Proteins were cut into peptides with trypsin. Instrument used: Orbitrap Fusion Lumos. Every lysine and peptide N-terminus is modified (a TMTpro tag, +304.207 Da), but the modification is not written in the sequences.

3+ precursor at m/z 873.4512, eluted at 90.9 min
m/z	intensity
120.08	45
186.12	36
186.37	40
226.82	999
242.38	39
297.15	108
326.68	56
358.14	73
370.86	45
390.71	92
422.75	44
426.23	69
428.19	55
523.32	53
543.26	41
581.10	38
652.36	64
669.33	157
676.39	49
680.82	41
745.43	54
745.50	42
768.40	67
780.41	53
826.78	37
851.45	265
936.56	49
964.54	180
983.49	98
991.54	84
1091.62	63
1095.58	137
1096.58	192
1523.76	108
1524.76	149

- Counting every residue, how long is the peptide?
  20 residues.

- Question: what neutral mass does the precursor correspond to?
  2617.332 Da, calculated as (m/z − 1.00728) × 3.

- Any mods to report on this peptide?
  None to report.

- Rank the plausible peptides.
  AFEQAIMPAQMLSQVPYFSR
Match confidence: very strong
Alternative assignments: nothing close

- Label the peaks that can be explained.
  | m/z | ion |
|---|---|
| 120.08 | immonium F |
| 297.15 | PAQ internal |
| 428.19 | MPAQ internal |
| 523.32 | b2 |
| 652.36 | b3 |
| 669.33 | y5 |
| 768.40 | y6 |
| 780.41 | b4 |
| 851.45 | b5 |
| 964.54 | b6 |
| 983.49 | y8 |
| 1095.58 | b7 |
| 1096.58 | y9 |
| 1523.76 | y13 |
| 1524.76 | y13+i |

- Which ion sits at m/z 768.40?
  What appears at m/z 768.40 is y6, namely the last 6 residues (VPYFSR), charge 1+.

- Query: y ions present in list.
  y5, y6, y8, y9 and y13.

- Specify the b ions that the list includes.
  b2, b3, b4, b5, b6 and b7.

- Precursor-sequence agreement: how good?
  The mass error is -1.5 ppm, as the calculated m/z is 873.4525.